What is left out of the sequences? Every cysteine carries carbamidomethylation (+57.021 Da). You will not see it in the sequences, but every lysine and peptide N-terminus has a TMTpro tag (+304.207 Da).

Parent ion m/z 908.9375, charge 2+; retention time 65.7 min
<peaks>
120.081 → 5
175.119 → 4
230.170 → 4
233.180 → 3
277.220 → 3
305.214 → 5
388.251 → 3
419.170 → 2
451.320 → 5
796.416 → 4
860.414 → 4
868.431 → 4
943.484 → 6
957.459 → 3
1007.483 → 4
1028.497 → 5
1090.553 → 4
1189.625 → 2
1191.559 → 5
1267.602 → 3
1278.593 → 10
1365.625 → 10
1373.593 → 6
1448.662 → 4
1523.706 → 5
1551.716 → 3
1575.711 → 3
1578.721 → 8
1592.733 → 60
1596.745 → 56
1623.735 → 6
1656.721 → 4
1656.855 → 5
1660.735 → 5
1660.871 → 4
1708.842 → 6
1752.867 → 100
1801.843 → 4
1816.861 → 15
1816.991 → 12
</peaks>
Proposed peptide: M(ox)SSYAFFVQTCR - 0.90
Modified residues: oxidation on M1 | Formula: C74[13C]7H122N18[15N]2O23S2 | Monoisotopic mass: 1815.8609 Da | Precursor error: -0.2 ppm | Matched intensity: 22% | Backbone bonds with an ion: 7 of 11 | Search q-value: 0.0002 | Measured neutral mass: 1815.860 Da | Order not fixed by the main ion series: F7-C11
Annotation:
mz,ion
175.119,y1+
957.459,y7+
1028.497,y8+
1191.559,y9+
1278.593,y10+
1365.625,y11+
860.414,b5+
1007.483,b6+
419.170,y3-NH3+
796.416,b5-CH4SO+
943.484,b6-CH4SO+
1090.553,b7-CH4SO+
1189.625,b8-CH4SO+
1816.861,p+
120.081,F immonium
305.214,cleaved tag

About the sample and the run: The sample was taken from Rattus norvegicus. Sample details: material: hippocampus; time: aged (70 weeks old at start); tmt mix: ethanol gavage and water gavage rats; fraction: 11. Enzyme: trypsin. Instrument: Q Exactive HF.